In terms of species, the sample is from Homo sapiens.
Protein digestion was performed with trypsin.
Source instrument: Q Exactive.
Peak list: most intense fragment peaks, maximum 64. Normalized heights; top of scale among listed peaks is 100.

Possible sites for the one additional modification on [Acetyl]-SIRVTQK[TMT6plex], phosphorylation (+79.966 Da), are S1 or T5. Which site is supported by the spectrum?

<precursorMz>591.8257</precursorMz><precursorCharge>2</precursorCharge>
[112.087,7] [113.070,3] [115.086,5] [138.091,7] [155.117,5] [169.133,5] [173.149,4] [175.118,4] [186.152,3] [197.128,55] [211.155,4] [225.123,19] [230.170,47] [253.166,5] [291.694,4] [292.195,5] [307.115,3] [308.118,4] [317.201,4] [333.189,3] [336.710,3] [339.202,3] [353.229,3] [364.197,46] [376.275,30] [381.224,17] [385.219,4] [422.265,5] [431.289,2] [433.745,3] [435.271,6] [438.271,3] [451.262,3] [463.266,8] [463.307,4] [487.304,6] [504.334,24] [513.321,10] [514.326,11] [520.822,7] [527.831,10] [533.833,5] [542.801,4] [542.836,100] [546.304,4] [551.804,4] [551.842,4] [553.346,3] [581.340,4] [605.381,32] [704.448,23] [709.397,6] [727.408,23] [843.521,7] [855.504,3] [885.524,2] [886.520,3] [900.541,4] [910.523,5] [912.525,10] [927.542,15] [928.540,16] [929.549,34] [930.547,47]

y3 at 605.381 and y4 at 704.448: consistent with S1, not with T5. The site is S1: [Acetyl]-S[Phospho]IRVTQK[TMT6plex].

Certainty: confident, 99%
Marked peaks: 112.09 [imm. R-17], 225.12 [b2-98], 230.17 [whole tag], 376.28 [y1], 381.22 [b3-98], 422.27 [y5-17(2+)], 487.30 [y2-17], 504.33 [y2], 542.84 [prec-98(2+)], 581.34 [b5-98], 605.38 [y3], 704.45 [y4], 709.40 [b6-98], 843.52 [y5-17]